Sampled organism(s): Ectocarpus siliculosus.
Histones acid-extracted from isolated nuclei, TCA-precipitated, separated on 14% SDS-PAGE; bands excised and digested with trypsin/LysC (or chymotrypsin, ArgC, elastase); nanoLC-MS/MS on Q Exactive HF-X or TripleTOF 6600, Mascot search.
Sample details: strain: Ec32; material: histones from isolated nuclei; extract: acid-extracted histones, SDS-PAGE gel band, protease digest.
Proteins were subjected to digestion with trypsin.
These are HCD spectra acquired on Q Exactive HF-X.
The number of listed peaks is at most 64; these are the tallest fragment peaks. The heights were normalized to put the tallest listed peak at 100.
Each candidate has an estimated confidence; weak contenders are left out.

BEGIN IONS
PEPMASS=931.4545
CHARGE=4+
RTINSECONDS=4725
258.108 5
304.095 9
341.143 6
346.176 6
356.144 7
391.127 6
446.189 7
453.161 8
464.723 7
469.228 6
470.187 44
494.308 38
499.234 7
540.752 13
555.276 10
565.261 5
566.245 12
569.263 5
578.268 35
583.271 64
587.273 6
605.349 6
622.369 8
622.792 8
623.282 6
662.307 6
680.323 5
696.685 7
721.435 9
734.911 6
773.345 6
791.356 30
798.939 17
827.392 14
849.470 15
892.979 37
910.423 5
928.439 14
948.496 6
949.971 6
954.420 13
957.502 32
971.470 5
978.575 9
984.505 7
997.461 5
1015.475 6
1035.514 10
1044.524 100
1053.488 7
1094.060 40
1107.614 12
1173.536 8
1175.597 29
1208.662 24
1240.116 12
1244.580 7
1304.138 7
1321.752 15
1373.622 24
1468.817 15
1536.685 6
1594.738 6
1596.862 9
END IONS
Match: NPEEIPFTSTGAEYVC[Propionamide]ESTGAFLTEEKVQPHLK
ID confidence: moderate, 75%
Could also be: PNEEIPFTSTGAEYVC[Propionamide]ESTGAFLTEEKVQPHLK (very low, 10%)
What each peak is under the best match:
- 1044.524: y18++
- 583.271: b5
- 470.187: b4
- 1094.060: y19++
- 494.308: y4
- 892.979: y16++
- 957.502: y17++
- 1175.597: y20++
- 1373.622: b13
- 1208.662: y10
- 798.939: y14++
- 1321.752: y11
- 849.470: y15++
- 1468.817: y12
- 827.392: b7
- 928.439: b8
- 1240.116: y21++
- 566.245: b5-NH3
- 1107.614: y9
- 555.276: a5
- 1035.514: y18-H2O++
- 1596.862: y14
- 978.575: y8
- 721.435: y6
- 304.095: C[Propionamide]E internal
- 453.161: b4-NH3
- 1173.536: b11
- 622.369: y5
- 1244.580: b12
- 1304.138: y23++
- 696.685: y18+++
- 356.144: PEE internal
- 341.143: b3
- 1536.685: b14
- 346.176: PFT internal
- 948.496: y17-H2O++
- 469.228: PEEI internal
- 662.307: b6-H2O
- 391.127: C[Propionamide]ES internal
- 734.911: y12++
- 1015.475: b9
- 997.461: b9-H2O
- 565.261: b5-H2O
- 680.323: b6
- 910.423: b8-H2O
- 258.108: GAE internal